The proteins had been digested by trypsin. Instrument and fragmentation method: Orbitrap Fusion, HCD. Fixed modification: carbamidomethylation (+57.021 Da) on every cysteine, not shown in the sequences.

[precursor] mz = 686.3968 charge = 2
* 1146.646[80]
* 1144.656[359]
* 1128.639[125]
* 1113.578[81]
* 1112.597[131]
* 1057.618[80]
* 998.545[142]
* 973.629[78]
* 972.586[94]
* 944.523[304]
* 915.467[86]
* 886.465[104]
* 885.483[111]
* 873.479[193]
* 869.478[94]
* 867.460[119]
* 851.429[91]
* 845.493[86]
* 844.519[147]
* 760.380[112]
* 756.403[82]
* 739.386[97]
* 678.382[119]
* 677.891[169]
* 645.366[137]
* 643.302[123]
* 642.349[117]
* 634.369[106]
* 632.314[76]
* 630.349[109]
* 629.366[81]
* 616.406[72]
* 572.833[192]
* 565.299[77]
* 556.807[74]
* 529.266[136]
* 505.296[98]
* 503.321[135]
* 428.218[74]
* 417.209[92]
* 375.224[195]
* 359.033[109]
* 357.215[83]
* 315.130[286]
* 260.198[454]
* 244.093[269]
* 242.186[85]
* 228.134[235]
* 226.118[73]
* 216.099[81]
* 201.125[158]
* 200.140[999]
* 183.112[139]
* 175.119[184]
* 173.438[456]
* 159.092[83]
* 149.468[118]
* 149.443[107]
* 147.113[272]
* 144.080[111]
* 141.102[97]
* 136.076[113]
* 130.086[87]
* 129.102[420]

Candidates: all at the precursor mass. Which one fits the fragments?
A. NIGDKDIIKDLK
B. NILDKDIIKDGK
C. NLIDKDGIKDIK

A: NIGDKDIIKDLK. The number of matched b and y ions is 15 for A, 5 for B and 13 for C.

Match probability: 99%
Labelled peaks: y1-18 = 129.102; y1-17 = 130.086; y1 = 147.113; a2 = 200.140; b2 = 228.134; y2-18 = 242.186; y2 = 260.198; y3-18 = 357.215; y3 = 375.224; y4 = 503.321; b10(2+) = 556.807; y10(2+) = 572.833; y5 = 616.406; y11(2+) = 629.366; b6 = 643.302; p-17(2+) = 677.891; b7 = 756.403; y7 = 844.519; b8 = 869.478; b10 = 1112.597; y10 = 1144.656